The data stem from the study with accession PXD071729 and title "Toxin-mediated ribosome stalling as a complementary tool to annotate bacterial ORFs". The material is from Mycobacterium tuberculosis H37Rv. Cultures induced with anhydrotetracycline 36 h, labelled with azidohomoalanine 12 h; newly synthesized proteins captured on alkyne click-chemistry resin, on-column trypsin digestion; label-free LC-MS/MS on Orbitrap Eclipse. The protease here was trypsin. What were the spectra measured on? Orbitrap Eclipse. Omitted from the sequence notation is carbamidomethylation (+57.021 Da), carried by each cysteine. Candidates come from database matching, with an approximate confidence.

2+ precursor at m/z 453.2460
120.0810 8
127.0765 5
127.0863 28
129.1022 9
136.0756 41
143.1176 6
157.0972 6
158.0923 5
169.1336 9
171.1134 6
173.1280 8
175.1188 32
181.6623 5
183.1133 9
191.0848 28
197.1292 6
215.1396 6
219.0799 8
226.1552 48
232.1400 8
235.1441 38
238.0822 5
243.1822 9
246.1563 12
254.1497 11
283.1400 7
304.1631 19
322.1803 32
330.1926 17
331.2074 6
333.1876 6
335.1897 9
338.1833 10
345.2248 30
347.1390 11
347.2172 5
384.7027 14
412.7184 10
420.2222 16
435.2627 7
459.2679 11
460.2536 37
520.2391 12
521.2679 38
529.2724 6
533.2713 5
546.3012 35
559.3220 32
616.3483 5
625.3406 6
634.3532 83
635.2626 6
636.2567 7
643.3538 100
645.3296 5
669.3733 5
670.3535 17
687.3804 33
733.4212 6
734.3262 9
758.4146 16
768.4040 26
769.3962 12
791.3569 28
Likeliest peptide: VYPSQVGR - very high, 99%
Elemental formula: C40H64N12O12
Mass error: +0.9 ppm
Source protein: Uncharacterized protein Rv0477 (Rv0477, P9WKV9)
Protein's organism: Mycobacterium tuberculosis
Annotated peaks: 175.12 [y1 +R]; 232.14 [y2 +G]; 331.21 [y3 +V]; 459.27 [y4 +Q]; 546.30 [y5 +S]; 643.35 [y6 +P]; 322.18 [y6^2]; 158.09 [y1-NH3]; 529.27 [y5-NH3]; 625.34 [y6-H2O]; 235.14 [a2]; 136.08 [immonium Y]
Another precursor seems to contribute: M(ox)AQVDVAR (2+, m/z 453.23): 219.08 [b2]; 246.16 [y2]; 345.22 [y3]; 347.14 [b3]; 460.25 [y4]; 559.32 [y5]; 687.38 [y6]; 758.41 [y7]